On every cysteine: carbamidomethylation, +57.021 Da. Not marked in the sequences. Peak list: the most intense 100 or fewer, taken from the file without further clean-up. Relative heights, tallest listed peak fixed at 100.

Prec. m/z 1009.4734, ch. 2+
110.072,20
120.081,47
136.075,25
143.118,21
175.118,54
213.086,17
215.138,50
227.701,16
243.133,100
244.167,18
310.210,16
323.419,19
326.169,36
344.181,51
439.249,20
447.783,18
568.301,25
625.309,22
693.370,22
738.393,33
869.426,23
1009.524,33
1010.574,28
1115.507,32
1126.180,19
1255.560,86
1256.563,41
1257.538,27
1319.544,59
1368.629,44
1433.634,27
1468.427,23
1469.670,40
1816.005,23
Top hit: ELLETLGM[+15.9949]MDMLFATMR (favoured); ELLETLGMM[+15.9949]DMLFATMR (outside chance)
These differ only in where the modification sits.
Organism: Homo sapiens | Neutral mass: 2016.932 Da
Peak labels, taking the likeliest candidate: 243.133 b2; 1255.560 y11-CH4SO; 1319.544 y11; 175.118 y1; 344.181 int(LET); 215.138 a2; 120.081 immonium F; 1256.563 y11-CH4SO iso1; 326.169 int(LET-H2O); 738.393 y6; 1115.507 y9; 568.301 b5-H2O; 869.426 y7; 625.309 y5

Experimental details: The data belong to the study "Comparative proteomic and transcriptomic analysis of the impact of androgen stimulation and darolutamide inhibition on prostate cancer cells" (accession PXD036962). The sample material stems from Homo sapiens. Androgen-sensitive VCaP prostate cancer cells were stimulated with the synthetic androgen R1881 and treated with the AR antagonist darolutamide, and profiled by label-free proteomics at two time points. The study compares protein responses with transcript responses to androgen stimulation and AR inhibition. The sample: strain: VCaP; material: prostate cancer cell line. The protein sample was treated with trypsin for digestion. Precursors were fragmented using HCD; instrument: Q Exactive Plus.